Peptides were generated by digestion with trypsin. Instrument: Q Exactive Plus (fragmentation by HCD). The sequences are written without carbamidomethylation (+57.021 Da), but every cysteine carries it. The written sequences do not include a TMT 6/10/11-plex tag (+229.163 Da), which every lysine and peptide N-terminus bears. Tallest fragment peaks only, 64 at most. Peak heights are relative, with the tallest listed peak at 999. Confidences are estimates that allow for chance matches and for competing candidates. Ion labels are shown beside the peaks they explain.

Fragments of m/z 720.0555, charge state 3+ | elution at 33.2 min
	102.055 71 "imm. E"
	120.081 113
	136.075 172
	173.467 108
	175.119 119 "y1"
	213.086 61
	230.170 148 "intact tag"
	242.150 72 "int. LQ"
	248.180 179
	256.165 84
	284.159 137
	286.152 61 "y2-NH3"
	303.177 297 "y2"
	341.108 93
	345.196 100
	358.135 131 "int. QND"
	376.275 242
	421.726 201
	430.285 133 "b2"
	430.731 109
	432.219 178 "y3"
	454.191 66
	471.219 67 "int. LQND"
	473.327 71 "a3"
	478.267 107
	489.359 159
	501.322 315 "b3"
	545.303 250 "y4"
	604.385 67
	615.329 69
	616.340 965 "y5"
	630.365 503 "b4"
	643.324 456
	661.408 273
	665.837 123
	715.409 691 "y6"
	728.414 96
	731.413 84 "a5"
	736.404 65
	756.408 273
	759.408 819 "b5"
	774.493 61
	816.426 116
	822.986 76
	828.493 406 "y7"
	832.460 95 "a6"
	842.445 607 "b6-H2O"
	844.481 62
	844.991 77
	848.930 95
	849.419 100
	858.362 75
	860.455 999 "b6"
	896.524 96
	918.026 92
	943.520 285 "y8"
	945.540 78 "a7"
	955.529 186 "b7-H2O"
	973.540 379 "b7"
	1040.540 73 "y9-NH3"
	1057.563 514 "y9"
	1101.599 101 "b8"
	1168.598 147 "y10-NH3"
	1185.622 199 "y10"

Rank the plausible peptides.
SIAEETLQNDLVALEQR
Certainty: 0.99
Close rivals: none close